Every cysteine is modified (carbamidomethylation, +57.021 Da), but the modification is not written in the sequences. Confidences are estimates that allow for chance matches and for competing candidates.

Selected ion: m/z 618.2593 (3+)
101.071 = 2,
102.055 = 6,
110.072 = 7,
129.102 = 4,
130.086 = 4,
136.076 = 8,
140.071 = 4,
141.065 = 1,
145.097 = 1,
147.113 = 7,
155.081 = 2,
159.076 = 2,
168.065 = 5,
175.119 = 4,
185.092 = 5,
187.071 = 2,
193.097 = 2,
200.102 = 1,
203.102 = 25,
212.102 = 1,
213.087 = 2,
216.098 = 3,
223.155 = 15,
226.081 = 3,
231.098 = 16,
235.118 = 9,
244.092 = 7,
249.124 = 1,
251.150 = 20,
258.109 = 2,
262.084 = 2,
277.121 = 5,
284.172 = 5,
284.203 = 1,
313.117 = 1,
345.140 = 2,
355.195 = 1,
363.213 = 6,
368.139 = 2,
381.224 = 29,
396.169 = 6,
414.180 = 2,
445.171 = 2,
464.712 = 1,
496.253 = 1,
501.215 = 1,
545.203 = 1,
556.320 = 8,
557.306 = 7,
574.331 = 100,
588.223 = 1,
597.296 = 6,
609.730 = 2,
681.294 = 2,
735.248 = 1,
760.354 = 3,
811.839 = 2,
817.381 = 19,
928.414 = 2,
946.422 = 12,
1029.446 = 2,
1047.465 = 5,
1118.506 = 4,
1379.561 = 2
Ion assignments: 147.113 [y1]; 284.172 [y2]; 381.224 [y3]; 496.253 [y4]; 597.296 [y5]; 760.354 [y6]; 817.381 [y7]; 946.422 [y8]; 1047.465 [y9]; 1118.506 [y10]; 811.839 [y15++]; 231.098 [b2]; 345.140 [b3]; 588.223 [b6]; 735.248 [b7]; 129.102 [y1-H2O]; 130.086 [y1-NH3]; 363.213 [y3-H2O]; 928.414 [y8-H2O]; 464.712 [y8-H2O++]; 1029.446 [y9-H2O]; 681.294 [y13-H2O++]; 213.087 [b2-H2O]; 203.102 [a2]; 226.081 [int(EGG-H2O)]; 244.092 [int(EGG)]; 262.084 [int(GGM(ox))]; 102.055 [E immonium]; 110.072 [H immonium]; 136.076 [Y immonium]
Suggested sequence: TENEGGM(ox)ATEGYTDPHK
Reliability: firm
Molecular formula: C75H113N21O32S | Monoisotopic mass: 1851.7581 Da | Mass error: -1.1 ppm | Share of listed intensity explained: 46% | Bond coverage: 13 of 16 | Species: Danio rerio | Observed mass: 1851.756 Da | Order not shown by the fragments: T1-E2, E4-G6

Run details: Taxonomy: Danio rerio. Digestion was done with trypsin. Spectra from Q Exactive. Fragment peaks have been charge-reduced to 1+ wherever their charge could be determined.